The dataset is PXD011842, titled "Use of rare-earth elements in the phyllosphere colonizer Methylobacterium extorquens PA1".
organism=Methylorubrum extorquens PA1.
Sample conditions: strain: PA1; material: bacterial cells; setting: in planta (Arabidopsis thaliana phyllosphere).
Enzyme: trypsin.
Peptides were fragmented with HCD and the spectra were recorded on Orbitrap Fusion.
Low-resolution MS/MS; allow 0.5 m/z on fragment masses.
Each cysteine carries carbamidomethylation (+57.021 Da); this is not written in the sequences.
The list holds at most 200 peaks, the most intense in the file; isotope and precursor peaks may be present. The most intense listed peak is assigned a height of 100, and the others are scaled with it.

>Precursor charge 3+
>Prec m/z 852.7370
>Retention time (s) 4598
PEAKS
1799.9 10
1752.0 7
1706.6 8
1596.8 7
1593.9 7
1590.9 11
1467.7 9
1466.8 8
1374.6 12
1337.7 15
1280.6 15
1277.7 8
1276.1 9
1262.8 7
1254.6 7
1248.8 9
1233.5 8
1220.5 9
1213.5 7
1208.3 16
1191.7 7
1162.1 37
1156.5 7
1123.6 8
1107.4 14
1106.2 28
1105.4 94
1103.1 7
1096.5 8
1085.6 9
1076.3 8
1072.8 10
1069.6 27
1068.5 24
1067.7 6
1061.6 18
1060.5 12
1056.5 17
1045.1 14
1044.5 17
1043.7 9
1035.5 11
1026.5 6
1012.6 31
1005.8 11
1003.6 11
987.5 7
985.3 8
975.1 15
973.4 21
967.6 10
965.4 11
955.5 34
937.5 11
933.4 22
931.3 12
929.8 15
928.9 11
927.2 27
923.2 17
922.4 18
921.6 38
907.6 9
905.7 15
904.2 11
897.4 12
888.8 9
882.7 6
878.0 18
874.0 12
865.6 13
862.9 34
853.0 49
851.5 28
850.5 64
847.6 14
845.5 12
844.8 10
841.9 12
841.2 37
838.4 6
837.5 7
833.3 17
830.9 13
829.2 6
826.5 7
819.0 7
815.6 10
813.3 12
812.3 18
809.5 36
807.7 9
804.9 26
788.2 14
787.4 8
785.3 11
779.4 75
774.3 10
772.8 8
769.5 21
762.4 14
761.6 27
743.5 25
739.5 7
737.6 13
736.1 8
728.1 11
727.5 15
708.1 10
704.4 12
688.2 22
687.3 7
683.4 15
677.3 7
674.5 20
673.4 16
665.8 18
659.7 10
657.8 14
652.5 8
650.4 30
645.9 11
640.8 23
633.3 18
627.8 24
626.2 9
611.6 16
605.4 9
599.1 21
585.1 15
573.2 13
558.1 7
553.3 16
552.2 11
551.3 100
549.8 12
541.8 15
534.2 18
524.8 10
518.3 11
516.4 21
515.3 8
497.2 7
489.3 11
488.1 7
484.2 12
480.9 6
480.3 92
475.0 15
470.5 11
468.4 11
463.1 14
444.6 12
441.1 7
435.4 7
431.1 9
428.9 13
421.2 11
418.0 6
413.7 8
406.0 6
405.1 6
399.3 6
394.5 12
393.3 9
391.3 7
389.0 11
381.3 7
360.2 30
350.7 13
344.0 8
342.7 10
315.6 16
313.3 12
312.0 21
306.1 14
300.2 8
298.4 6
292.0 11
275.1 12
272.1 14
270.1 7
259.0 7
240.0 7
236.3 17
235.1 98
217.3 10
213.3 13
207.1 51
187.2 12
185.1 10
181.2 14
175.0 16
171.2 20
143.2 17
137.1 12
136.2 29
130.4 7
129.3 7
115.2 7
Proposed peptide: YALGEGIEKEEGPDFAAEVASMSR (prob. 99%)
Chemical formula: C110H170N28O40S
Monoisotopic mass: 2555.1850 Da
Mass error: +1.6 ppm
Intensity explained: 28%
Bond coverage: 14 of 23
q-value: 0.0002
Species: Methylorubrum extorquens
Stretches of unproven order: Y1-A2, G4-I7, E8-E10, P13-D14, M22-R24
Matched peaks: 393.3 = y3 | 480.3 = y4 | 551.3 = y5 | 650.4 = y6 | 779.4 = y7 | 850.5 = y8 | 921.6 = y9 | 1068.5 = y10 | 1280.6 = y12 | 640.8 = y12^2+ | 1337.7 = y13 | 1466.8 = y14 | 927.2 = y17^2+ | 1105.4 = y21^2+ | 235.1 = b2 | 704.4 = b7 | 633.3 = y6-NH3 | 1067.7 = y20-H2O^2+ | 736.1 = b14-H2O^2+ | 809.5 = b15-H2O^2+ | 207.1 = a2 | 552.2 = y5 isotope | 851.5 = y8 isotope | 922.4 = y9 isotope